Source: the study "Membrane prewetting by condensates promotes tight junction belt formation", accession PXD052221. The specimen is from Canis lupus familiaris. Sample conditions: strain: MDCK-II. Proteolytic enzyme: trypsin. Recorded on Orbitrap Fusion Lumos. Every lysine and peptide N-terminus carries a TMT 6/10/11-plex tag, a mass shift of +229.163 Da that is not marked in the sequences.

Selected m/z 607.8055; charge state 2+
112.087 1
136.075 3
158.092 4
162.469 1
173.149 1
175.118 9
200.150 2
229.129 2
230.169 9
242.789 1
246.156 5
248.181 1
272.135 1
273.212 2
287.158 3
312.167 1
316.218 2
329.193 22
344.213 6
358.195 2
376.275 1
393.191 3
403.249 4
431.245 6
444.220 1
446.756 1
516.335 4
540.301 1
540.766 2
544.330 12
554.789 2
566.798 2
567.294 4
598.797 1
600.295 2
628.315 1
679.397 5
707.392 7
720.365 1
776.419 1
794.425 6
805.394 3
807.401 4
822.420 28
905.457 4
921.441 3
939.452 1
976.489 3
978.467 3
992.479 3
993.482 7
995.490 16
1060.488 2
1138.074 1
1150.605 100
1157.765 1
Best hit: NSLYDM(ox)AR (near certain)
Formula: C48[13C]4H84N13[15N]O17S; Monoisotopic mass: 1213.5964 Da; Matched intensity: 48%; Cleavages seen: 7 of 7
Peak annotations: 112.087 Imm-R-NH3; 136.075 Imm-Y; 158.092 y1-NH3; 175.118 y1; 229.129 y2-NH3; 230.169 cleaved tag; 246.156 y2; 316.218 a1; 329.193 y3-CH4SO; 344.213 b1; 393.191 y3; 403.249 a2; 431.245 b2; 444.220 y4-CH4SO; 516.335 a3; 544.330 b3; 598.797 precursor-H2O++; 679.397 a4; 707.392 b4; 720.365 y6-CH4SO; 794.425 a5; 805.394 b5-NH3; 807.401 y7-CH4SO; 822.420 b5; 905.457 b6-CH4SO; 976.489 b7-CH4SO